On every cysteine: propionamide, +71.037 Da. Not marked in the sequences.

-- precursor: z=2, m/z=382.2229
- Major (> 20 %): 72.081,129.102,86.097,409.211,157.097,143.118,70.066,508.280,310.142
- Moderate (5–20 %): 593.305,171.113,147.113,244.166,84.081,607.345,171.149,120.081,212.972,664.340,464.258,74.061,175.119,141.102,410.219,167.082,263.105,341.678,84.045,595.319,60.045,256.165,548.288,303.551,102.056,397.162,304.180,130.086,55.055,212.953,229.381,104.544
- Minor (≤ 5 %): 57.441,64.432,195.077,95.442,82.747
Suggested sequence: GVVVVM[+31.9898]K, probability 0.90
Mods: dioxidation on M6
Formula: C33H62N8O10S
Monoisotopic mass: 762.4310 Da
Explained intensity: 51%
Bonds covered: 5 of 6
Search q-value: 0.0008
Measured neutral mass: 762.431 Da
Peak annotations: 72.081 [immonium V], 84.081 [immonium K-NH3], 129.102 [a2], 130.086 [y1-NH3], 147.113 [y1], 157.097 [b2], 256.165 [b3], 263.105 [internal-VM[+31.9898]], 304.180 [y5++], 310.142 [y2], 409.211 [y3], 508.280 [y4], 607.345 [y5]

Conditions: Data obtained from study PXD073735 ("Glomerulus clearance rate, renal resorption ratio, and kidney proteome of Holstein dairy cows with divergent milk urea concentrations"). Material from Bos taurus was analysed. Sample conditions: strain: German Holstein; material: kidney cortex and medulla; medium: total mixed ration, 15% crude protein. Enzyme: trypsin. MS instrument: Q Exactive HF.